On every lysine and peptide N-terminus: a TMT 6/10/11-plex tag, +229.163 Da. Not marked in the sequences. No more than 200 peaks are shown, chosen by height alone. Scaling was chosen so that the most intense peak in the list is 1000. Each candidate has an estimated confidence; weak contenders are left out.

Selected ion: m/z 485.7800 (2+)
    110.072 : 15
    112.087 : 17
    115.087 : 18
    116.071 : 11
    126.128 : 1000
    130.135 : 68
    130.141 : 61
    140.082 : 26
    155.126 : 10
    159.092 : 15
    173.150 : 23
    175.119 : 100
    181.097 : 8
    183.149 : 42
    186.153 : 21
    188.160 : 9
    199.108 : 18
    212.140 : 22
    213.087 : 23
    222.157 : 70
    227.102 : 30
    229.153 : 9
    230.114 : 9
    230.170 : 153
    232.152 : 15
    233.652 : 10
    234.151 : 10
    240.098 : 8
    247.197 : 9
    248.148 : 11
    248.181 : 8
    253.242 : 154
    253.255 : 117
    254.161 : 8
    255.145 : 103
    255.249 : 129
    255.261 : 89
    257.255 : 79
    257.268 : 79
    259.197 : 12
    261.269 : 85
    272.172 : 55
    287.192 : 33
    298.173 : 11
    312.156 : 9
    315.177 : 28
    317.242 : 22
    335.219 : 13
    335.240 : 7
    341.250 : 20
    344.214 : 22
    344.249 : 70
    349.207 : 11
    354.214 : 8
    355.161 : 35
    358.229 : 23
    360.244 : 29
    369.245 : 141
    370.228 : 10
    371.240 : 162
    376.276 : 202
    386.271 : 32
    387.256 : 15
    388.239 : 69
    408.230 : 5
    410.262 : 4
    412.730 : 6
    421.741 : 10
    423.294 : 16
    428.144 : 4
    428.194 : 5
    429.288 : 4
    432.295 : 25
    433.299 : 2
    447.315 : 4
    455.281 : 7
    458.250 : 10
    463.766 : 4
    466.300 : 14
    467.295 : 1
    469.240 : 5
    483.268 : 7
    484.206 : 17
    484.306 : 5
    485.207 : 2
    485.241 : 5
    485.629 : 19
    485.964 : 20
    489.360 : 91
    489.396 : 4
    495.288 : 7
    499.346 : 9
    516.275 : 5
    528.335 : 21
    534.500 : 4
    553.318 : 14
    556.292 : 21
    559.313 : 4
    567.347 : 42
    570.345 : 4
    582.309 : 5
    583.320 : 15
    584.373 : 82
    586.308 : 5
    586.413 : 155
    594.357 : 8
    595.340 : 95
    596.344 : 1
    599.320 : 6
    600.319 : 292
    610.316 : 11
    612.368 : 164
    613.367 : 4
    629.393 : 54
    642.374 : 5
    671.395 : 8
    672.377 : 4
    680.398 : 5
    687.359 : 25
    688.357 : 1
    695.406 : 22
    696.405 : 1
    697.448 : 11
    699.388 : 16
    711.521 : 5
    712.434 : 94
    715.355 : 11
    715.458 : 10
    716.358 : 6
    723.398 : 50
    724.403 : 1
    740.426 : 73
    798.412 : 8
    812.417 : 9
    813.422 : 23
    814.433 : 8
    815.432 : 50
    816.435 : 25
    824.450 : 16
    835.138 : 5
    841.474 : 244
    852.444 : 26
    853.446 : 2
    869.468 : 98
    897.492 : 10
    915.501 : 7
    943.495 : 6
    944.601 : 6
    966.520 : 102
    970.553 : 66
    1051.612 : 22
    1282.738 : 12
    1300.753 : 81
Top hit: GTPDVPR [fairly high]
Modified residues: only the fixed ones
Precursor mass error: +0.8 ppm
Matched intensity: 37%
Taxon: Pisum sativum
Neutral mass: 969.545 Da
Fragment ions: 112.087 imm(R-NH3); 126.128 reporter ion; 130.135 reporter ion; 130.141 reporter ion; 175.119 y1; 230.170 cleaved tag; 254.161 y2-H2O; 255.145 y2-NH3; 259.197 a1; 272.172 y2; 287.192 b1; 354.214 y3-NH3; 360.244 a2; 370.228 b2-H2O; 371.240 y3; 388.239 b2; 469.240 y4-NH3; 582.309 b4-H2O; 583.320 y5; 600.319 b4; 671.395 a5; 699.388 b5; 970.553 precursor
Probable second peptide in the scan: RPEQEPIK [z=3] - 376.276 y1; 489.360 y2; 586.413 y3; 612.368 b3; 715.458 y4; 740.426 b4; 869.468 b5; 966.520 b6

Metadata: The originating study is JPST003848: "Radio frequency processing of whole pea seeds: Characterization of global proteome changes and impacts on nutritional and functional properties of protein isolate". The biological material was derived from Lathyrus oleraceus subsp. oleraceus. Sample conditions: material: seed protein isolate. Protein cleavage by trypsin. The experiment used Q Exactive as its mass spectrometer.